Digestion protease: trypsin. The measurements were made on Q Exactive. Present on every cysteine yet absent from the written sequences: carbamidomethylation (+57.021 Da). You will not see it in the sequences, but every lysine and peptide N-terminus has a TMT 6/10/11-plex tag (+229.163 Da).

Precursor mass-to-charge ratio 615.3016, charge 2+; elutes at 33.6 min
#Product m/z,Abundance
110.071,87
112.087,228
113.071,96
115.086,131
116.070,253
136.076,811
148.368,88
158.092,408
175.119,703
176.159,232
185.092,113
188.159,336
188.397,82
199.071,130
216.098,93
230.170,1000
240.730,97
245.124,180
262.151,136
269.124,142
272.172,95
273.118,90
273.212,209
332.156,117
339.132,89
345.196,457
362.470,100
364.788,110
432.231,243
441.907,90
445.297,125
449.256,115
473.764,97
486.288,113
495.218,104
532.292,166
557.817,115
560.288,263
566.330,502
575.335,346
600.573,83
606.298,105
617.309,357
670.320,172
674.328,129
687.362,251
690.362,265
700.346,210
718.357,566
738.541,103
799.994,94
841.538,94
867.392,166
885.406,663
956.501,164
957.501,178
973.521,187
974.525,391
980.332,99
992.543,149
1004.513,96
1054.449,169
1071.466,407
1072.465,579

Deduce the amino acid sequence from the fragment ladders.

Given a precursor m/z of 615.3016 and a charge of 2+, the neutral mass equals 1228.589 Da.

The y-ion series, read from the C-terminus, with a start of 19.018 (water plus a proton):
y1 175.119: +156.101 = R
y2 262.151: +87.032 = S
y? 670.320: +408.169 = residues not identified by this step
y? 885.406: +215.086 = a gap that could be N + T, or Q + S
The gap from the last y ion to the whole peptide (MH+) is 344.19, which corresponds to D with the terminal +229.16

Series: b; read from: N-terminus; start: a proton (1.007):
b1 345.196: +344.189 = D with the terminal +229.16
b2 432.231: +87.035 = S
b3 560.288: +128.057 = Q
b4 617.309: +57.021 = G
b5 718.357: +101.048 = T

From b 718.357, y 262.151 and the neutral mass: 250.10 = a gap that could be S + Y

What the steps support is DSQGT{250.10}SR; they leave the rest open.

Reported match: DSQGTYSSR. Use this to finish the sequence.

250.10 Da is YS, whose residues add up to 250.095.
The whole peptide comes to 1228.589 Da, against 1228.589 measured.

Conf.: firm
Matched peaks: y1 = 175.12; y2 = 262.15; y6 = 670.32; y8 = 885.41; b1 = 345.20; b2 = 432.23; b3 = 560.29; b4 = 617.31; b5 = 718.36; y1-NH3 = 158.09; y2-NH3 = 245.12; y3-NH3 = 332.16; y4-NH3 = 495.22; y8-H2O = 867.39; b5-H2O = 700.35; a3 = 532.29; a5 = 690.36; precursor-H2O^2+ = 606.30; int. SQ = 216.10; int. SQG = 273.12; R-NH3 immonium = 112.09; Y immonium = 136.08; cleaved tag = 230.17